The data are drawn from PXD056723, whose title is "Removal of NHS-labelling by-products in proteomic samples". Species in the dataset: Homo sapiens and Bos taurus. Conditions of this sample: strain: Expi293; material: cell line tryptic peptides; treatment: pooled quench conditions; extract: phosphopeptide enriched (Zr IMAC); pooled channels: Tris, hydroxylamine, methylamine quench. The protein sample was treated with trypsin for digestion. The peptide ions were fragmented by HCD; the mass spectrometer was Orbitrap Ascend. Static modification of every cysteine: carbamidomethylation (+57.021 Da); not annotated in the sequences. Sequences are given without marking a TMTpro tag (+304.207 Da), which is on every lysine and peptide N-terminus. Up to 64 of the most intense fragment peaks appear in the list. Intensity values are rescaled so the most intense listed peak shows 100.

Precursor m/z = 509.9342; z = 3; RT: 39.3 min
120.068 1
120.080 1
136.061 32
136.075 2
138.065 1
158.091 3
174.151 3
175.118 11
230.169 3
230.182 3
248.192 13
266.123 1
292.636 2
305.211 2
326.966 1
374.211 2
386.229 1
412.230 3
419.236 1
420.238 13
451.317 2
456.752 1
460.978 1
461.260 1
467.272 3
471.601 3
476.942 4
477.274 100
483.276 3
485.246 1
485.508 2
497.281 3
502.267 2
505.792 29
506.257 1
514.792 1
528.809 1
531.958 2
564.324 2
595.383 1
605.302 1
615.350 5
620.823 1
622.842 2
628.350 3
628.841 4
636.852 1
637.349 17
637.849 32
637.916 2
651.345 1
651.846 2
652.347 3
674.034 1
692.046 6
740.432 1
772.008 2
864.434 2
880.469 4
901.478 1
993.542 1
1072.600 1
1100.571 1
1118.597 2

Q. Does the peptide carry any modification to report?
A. Yes. Mods: phosphorylation on S4.

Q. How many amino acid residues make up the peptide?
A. Residue count: 10.

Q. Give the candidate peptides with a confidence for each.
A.
#1 DLGS[Phospho]RLQAQR	0.99

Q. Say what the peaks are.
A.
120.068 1 unassigned
120.080 1 unassigned
136.061 32 unassigned
136.075 2 unassigned
138.065 1 unassigned
158.091 3 y1-NH3
174.151 3 unassigned
175.118 11 y1
230.169 3 unassigned
230.182 3 unassigned
248.192 13 unassigned
266.123 1 unassigned
292.636 2 unassigned
305.211 2 tag ion
326.966 1 unassigned
374.211 2 y3
386.229 1 y6++
412.230 3 unassigned
419.236 1 unassigned
420.238 13 b1
451.317 2 unassigned
456.752 1 unassigned
460.978 1 unassigned
461.260 1 unassigned
467.272 3 unassigned
471.601 3 unassigned
476.942 4 unassigned
477.274 100 precursor-H3PO4+++
483.276 3 unassigned
485.246 1 y4-NH3
485.508 2 unassigned
497.281 3 unassigned
502.267 2 y4
505.792 29 y9-H3PO4++
506.257 1 unassigned
514.792 1 unassigned
528.809 1 b7-H3PO4++
531.958 2 unassigned
564.324 2 b8-H3PO4++
595.383 1 unassigned
605.302 1 unassigned
615.350 5 y5
620.823 1 unassigned
622.842 2 unassigned
628.350 3 b9-H3PO4++
628.841 4 unassigned
636.852 1 unassigned
637.349 17 unassigned
637.849 32 unassigned
637.916 2 unassigned
651.345 1 unassigned
651.846 2 unassigned
652.347 3 unassigned
674.034 1 unassigned
692.046 6 unassigned
740.432 1 unassigned
772.008 2 unassigned
864.434 2 unassigned
880.469 4 unassigned
901.478 1 unassigned
993.542 1 unassigned
1072.600 1 unassigned
1100.571 1 unassigned
1118.597 2 unassigned

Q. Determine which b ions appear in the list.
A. b1.